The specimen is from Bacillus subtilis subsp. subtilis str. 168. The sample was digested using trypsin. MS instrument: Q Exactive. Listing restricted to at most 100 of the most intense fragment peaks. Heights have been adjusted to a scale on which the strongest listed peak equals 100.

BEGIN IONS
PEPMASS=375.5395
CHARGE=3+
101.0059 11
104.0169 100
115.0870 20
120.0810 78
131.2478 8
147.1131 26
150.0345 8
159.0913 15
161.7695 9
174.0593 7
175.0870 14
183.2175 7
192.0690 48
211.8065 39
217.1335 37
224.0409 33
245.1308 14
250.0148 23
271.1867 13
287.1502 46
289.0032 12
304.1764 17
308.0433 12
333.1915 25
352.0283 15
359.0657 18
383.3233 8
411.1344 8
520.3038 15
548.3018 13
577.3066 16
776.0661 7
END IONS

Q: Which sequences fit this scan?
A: FRPFPFWK
ID confidence: confident

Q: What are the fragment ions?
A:
120.08: Imm-F
147.11: y1
159.09: Imm-W
287.15: b2-NH3
304.18: b2
333.19: y2
520.30: a4
548.30: b4
577.31: y4

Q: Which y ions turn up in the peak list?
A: y1, y2 and y4.

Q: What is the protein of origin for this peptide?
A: NAD kinase 1 (ppnKA, O31612), residues 248 to 255.

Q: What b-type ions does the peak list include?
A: b2 and b4.

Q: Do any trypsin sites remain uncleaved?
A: Missed cleavages: none.